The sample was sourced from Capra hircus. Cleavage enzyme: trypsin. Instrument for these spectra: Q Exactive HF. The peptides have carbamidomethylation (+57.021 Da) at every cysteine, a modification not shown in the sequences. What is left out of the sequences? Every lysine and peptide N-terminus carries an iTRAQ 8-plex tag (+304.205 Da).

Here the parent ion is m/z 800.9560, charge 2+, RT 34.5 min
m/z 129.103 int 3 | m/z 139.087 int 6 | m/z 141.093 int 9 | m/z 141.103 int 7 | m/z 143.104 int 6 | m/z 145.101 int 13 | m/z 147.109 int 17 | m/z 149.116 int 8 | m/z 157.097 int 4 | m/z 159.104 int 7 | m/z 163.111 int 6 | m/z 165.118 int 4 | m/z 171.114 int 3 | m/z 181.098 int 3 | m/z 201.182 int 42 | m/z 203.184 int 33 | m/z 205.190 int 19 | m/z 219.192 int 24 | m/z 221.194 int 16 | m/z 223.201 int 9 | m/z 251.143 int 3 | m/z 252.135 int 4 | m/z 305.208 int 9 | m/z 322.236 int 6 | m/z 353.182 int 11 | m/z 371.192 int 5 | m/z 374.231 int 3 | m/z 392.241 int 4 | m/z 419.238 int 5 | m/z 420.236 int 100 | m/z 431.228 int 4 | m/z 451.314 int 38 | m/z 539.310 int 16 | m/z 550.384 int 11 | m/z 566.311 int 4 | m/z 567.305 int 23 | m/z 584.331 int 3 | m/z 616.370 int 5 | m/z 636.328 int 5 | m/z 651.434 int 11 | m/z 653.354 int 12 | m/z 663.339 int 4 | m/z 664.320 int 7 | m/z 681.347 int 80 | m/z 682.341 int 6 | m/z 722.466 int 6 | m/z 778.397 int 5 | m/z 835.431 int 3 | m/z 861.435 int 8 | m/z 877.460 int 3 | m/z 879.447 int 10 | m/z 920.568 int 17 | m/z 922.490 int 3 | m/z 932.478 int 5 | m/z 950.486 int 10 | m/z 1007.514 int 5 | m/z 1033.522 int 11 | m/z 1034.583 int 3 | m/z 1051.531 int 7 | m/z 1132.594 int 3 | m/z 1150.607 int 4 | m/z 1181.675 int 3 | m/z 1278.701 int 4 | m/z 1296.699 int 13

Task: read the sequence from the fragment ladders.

With m/z 800.9560 and charge 2+, the precursor has a neutral mass of 1599.897 Da.

y series, reading in from the C-terminus, initial value water plus a proton (19.018):
y1 451.314: +432.296 = K(+304.21)
y2 550.384: +99.070 = V
y3 651.434: +101.050 = T
y4 722.466: +71.032 = A
y6 920.568: +198.102 = a gap (could be P + T, in either order)
y8 1181.675: +261.107 = a gap (could be F + N, in either order)
Intact peptide (MH+) less the final y ion: 419.23 = D with the terminal +304.21

The b-ion series, read from the N-terminus, with a start of 1.007 (one proton):
b1 420.236: +419.229 = D with the terminal +304.21
b2 567.305: +147.069 = F
b3 681.347: +114.042 = N
b4 778.397: +97.050 = P
b5 879.447: +101.050 = T
b6 950.486: +71.039 = A
b7 1051.531: +101.045 = T
b8 1150.607: +99.076 = V
MH+ less water exceeds the last b ion by 432.29, corresponding to K(+304.21)

It matches DFNPTATVK, which is 1599.908 Da by calculation.

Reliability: 99%
Marked peaks: 451.314 (y1), 550.384 (y2), 651.434 (y3), 722.466 (y4), 920.568 (y6), 1181.675 (y8), 420.236 (b1), 567.305 (b2), 681.347 (b3), 778.397 (b4), 879.447 (b5), 950.486 (b6), 1051.531 (b7), 1150.607 (b8), 663.339 (b3-18), 664.320 (b3-17), 861.435 (b5-18), 932.478 (b6-18), 1033.522 (b7-18), 1132.594 (b8-18), 392.241 (a1), 539.310 (a2), 653.354 (a3), 922.490 (a6), 371.192 (internal-PTAT)